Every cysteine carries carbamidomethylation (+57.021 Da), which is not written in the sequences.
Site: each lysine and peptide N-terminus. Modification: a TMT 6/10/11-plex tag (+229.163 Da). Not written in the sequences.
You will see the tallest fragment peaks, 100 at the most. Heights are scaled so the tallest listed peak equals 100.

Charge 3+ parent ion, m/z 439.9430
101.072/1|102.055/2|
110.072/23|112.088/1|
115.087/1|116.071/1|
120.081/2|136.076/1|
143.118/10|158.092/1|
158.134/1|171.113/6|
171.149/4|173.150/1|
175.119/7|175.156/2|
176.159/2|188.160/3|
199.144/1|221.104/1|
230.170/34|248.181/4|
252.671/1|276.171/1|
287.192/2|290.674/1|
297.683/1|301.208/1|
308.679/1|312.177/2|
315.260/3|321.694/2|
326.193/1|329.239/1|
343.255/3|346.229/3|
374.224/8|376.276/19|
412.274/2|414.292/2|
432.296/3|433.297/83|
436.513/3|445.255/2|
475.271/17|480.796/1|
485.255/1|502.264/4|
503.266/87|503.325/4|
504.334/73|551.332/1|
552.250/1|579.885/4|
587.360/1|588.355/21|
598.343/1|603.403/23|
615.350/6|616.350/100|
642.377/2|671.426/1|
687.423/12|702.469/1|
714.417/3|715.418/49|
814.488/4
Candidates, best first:
1. GSELVVAGK, probability 50%
2. GSEIVVAGK, probability 50%
Leucine and isoleucine cannot be told apart here.
Neutral mass: 1316.807 Da
Marked peaks for the first candidate:
102.055 → Imm-E
143.118 → VA-CO internal
171.113 → VA internal
171.149 → VV-CO internal
199.144 → VV internal
230.170 → tag ion
252.671 → y(3) 2+
287.192 → b(1)
346.229 → a(2)
374.224 → b(2)
376.276 → y(1)
433.297 → y(2)
475.271 → a(3)
485.255 → b(3)-H2O
503.266 → b(3)
504.334 → y(3)
588.355 → a(4)
598.343 → b(4)-H2O
603.403 → y(4)
616.350 → b(4)
687.423 → a(5)
702.469 → y(5)
715.418 → b(5)
814.488 → b(6)

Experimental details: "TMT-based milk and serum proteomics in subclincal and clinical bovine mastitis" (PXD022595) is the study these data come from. The sample is from Bos taurus. Recorded for this sample: material: serum. The proteins were cleaved with trypsin. MS used: Q Exactive.